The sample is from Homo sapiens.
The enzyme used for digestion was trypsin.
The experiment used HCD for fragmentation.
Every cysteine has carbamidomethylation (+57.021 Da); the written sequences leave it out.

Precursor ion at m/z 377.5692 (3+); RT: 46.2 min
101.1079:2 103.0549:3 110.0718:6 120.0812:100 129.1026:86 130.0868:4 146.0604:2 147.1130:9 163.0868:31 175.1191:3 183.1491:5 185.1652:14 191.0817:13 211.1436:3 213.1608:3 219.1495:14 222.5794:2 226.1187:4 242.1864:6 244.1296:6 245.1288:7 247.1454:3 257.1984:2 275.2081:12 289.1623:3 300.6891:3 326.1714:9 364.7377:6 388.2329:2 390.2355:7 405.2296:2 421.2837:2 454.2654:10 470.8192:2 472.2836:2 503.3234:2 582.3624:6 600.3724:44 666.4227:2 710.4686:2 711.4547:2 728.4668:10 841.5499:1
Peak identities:
147.1130 → y1 +K
275.2081 → y2 +K
390.2355 → y3 +D
503.3234 → y4 +I
600.3724 → y5 +P
300.6891 → y5++
728.4668 → y6 +K
364.7377 → y6++
841.5499 → y7 +I
421.2837 → y7++
191.0817 → b1 +[Carbamyl]-F
129.1026 → y1-H2O
130.0868 → y1-NH3
257.1984 → y2-H2O
582.3624 → y5-H2O
163.0868 → a1
183.1491 → int(PI-CO)
185.1652 → int(VI-CO)
211.1436 → int(PI)
213.1608 → int(VI)
242.1864 → int(IK)
244.1296 → int(DK)
326.1714 → int(PID)
454.2654 → int(KPID)
101.1079 → Imm-K
120.0812 → Imm-F
Suggested sequence: [Carbamyl]-FVIKPIDKK - 0.99
PTMs: carbamylation on the N-terminus; Elemental formula: C54H91N13O13; Mass error: -0.1 ppm; Explained intensity: 87%